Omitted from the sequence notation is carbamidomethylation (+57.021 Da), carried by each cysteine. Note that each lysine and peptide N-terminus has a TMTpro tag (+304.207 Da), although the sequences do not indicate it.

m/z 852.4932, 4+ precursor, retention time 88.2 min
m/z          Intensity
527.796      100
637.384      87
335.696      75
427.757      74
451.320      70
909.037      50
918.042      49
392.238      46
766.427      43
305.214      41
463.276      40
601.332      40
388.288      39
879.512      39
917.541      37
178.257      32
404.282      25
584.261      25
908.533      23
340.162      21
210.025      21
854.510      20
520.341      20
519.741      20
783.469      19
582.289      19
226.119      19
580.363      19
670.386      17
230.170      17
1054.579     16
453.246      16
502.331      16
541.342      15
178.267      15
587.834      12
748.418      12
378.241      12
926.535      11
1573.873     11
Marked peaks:
  451.32 y(1)
  580.36 y(2)
  637.38 y(3)
  766.43 y(4)
  879.51 y(5)
  1573.87 y(11)
  404.28 b(1)
  541.34 b(2)
  670.39 b(3)
  335.70 b(3) 2+
  783.47 b(4)
  392.24 b(4) 2+
  854.51 b(5)
  427.76 b(5) 2+
  463.28 b(6) 2+
  1054.58 b(7)
  527.80 b(7) 2+
  601.33 b(8) 2+
  917.54 b(11) 2+
  748.42 y(4)-H2O
  908.53 b(11)-H2O 2+
  226.12 internal PQ
  340.16 internal PQN
  453.25 internal PQNL
  502.33 internal SK-H2O
  520.34 internal SK
  582.29 internal PQNLE
  305.21 intact tag
  918.04 b(11) 2+ isotope
Interpretation: VHELAAEFISKPQNLEILEGEK
Certainty: 99%
PTMs: only the fixed ones
Elemental formula: C136[13C]21H255N31[15N]6O45
Calculated monoisotopic mass: 3405.9329 Da
Error: +3.2 ppm
Backbone bonds with an ion: 14 of 21
Source protein: Titin (Ttn, A2ASS6)
Protein positions: 14336-14357
Species: Mus musculus
Order not fixed by the main ion series: I9-K11, P12-I17

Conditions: The analysed material came from Mus musculus. Sample conditions: material: heart. Proteins were subjected to digestion with trypsin. Fragmentation by HCD; spectra measured on Orbitrap Fusion Lumos.